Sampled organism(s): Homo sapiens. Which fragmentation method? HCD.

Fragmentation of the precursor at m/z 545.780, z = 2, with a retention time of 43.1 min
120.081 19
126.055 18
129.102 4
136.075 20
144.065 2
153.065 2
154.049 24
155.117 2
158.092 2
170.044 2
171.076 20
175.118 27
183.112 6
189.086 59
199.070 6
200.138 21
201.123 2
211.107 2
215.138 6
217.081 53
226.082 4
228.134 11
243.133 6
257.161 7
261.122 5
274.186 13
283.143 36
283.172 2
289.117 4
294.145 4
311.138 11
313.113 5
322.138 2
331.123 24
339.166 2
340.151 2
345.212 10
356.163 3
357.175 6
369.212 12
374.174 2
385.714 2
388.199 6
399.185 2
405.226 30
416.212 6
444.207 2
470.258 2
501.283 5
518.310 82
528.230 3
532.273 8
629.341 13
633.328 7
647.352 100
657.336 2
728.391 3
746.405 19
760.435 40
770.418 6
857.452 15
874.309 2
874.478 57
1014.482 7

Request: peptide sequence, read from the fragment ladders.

Converting the precursor at m/z 545.780 (2+) to neutral mass gives 1089.545 Da.

y ladder from the C-terminus, baseline water + proton = 19.018:
y1 175.118: +156.100 = R
y2 274.186: +99.068 = V
y3 405.226: +131.040 = M
y4 518.310: +113.084 = L/I
y5 647.352: +129.042 = E
y6 760.435: +113.083 = L/I
y7 874.478: +114.043 = N
From the last y ion to the intact peptide (MH+): 216.07 = possibly D + T, or E + S (order not shown)

Series: b; read from: N-terminus; start: a proton (1.007):
b2 217.081: +216.074 = possibly D + T, or E + S (order not shown)
b3 331.123: +114.042 = N
b4 444.207: +113.084 = L/I

The steps fix <216.074>NLELMVR, where a mass stands for residues that they leave open. Any L could be I.

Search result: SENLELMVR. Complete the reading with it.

216.074: SE, 216.075 by calculation
The whole peptide comes to 1089.549 Da, against 1089.545 measured.

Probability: 99%
Fragment matches: 158.092 is y1-NH3+, 175.118 is y1+, 189.086 is a2+, 199.070 is b2-H2O+, 200.138 is int(NL-CO), 215.138 is int(LE-CO), 217.081 is b2+, 228.134 is int(NL), 243.133 is int(LE), 257.161 is y2-NH3+, 274.186 is y2+, 313.113 is b3-H2O+, 331.123 is b3+, 339.166 is int(ENL-H2O), 356.163 is int(ELM-H2O), 357.175 is int(ENL), 374.174 is int(ELM), 388.199 is y3-NH3+, 405.226 is y3+, 416.212 is a4+, 444.207 is b4+, 470.258 is int(NLEL), 501.283 is y4-NH3+, 518.310 is y4+, 629.341 is y5-H2O+, 647.352 is y5+, 760.435 is y6+, 857.452 is y7-NH3+, 874.478 is y7+